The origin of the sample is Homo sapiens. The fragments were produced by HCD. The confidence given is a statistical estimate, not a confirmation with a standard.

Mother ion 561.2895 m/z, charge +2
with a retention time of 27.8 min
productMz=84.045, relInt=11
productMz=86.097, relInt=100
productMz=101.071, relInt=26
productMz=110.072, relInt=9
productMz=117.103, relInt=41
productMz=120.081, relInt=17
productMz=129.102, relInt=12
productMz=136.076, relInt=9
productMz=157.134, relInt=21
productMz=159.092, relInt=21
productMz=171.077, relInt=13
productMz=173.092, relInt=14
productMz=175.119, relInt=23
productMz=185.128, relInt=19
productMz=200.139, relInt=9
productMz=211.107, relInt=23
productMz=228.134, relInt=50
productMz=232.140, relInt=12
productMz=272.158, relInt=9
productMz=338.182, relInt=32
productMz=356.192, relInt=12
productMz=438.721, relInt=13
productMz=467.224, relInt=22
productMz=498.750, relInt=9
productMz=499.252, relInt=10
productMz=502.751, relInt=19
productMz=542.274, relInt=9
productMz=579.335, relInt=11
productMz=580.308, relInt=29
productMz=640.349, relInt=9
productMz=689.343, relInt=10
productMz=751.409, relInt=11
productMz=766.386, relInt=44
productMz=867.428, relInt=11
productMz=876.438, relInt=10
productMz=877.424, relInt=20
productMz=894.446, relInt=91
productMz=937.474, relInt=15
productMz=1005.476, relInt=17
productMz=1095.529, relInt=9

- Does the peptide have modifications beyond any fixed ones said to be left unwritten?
  Yes. To be listed: acetylation on the N-terminus.

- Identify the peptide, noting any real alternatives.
  (ac)-GQKWLEYR
Chance of being right: 99%

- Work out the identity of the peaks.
  86.097 immonium L/I, 766.386 y5+, 338.182 y2+, 580.308 y4+, 101.071 immonium Q, 175.119 y1+, 467.224 y3+, 159.092 immonium W, 356.192 b3+, 84.045 immonium E-H2O, 542.274 b4+, 136.076 immonium Y